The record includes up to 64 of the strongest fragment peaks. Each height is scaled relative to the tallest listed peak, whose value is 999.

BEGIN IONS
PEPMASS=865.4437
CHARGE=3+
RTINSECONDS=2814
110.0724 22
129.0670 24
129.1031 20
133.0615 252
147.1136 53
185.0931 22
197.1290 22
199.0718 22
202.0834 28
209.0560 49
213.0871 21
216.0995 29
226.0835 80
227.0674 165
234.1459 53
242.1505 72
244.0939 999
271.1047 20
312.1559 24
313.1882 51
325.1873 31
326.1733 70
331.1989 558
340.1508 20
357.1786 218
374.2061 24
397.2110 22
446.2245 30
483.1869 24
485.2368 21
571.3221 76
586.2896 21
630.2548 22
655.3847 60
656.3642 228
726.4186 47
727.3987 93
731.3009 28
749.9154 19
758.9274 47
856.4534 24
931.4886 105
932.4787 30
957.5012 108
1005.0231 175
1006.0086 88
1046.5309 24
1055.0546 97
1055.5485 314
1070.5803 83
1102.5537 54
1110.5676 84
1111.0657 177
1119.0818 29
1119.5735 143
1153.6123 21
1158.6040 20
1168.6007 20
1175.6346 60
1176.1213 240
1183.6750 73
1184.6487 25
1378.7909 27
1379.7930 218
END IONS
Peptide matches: {"DQLQTFSEEHPVLLTEAPLN(deam)PSK": 0.99}
PTMs: deamidation on N20
Elemental formula: C115H180N28O40
Calculated monoisotopic mass: 2593.2912 Da
Cleavages seen: 17 of 22
Source protein: Beta-centractin (ACTR1B, P42025)
Organism: Homo sapiens
Peaks accounted for: immonium H = 110.07, y1-H2O+ = 129.10, y1+ = 147.11, int(PS) = 185.09, int(PV) = 197.13, int(N(deam)P) = 213.09, a2+ = 216.10, b2-H2O+ = 226.08, b2-NH3+ = 227.07, y2+ = 234.15, int(QL) = 242.15, b2+ = 244.09, y3-H2O+ = 313.19, int(PLN(deam)) = 326.17, y3+ = 331.20, b3-NH3+ = 340.15, b3+ = 357.18, int(APLN(deam)) = 397.21, y4+ = 446.22, int(SEEH) = 483.19, b4+ = 485.24, b5+ = 586.29, y6+ = 656.36, y7+ = 727.40, y14-H2O++ = 749.92, y14++ = 758.93, y8+ = 856.45, y17++ = 931.49, y9+ = 957.50, y18++ = 1005.02, y19-H2O++ = 1046.53, y19++ = 1055.55, y10+ = 1070.58, y20-H2O++ = 1110.57, y20-NH3++ = 1111.07, y20++ = 1119.57, y21++ = 1176.12, y11+ = 1183.68, y13+ = 1379.79

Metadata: The sample is from Homo sapiens. The peptides come from proteins digested with trypsin. Fragmentation: HCD.